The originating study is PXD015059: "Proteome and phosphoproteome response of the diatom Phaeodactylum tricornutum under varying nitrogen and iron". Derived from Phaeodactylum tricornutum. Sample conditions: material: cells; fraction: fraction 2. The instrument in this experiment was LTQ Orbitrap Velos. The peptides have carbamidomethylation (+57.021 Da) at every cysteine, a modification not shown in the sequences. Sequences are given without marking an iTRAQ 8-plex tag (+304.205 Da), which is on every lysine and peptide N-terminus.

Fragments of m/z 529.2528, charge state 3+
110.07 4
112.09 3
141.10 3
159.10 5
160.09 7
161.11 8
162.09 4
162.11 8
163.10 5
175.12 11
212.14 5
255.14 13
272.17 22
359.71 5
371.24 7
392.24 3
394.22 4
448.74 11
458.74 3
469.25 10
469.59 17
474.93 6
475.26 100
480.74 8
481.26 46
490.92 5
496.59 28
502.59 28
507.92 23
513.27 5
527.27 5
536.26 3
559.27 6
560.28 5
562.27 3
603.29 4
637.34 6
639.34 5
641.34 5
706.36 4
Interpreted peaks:
475.26	y8-H3PO4++
496.59	prec-H3PO4+++
507.92	prec-CH4SO+++
272.17	y2
255.14	y2-NH3
175.12	y1
480.74	y7++
371.24	y3
559.27	b7-H3PO4++
637.34	y5
706.36	y6-H3PO4
110.07	H immonium
112.09	R-NH3 immonium
392.24	b1
Sequence: SM[+15.9949]SRS[+79.9663]EHVPR
Certainty: medium
Alternatives: SM[+15.9949]S[+79.9663]RSEHVPR (very low)
Same sequence; the site is what is uncertain.
Neutral mass: 1584.737 Da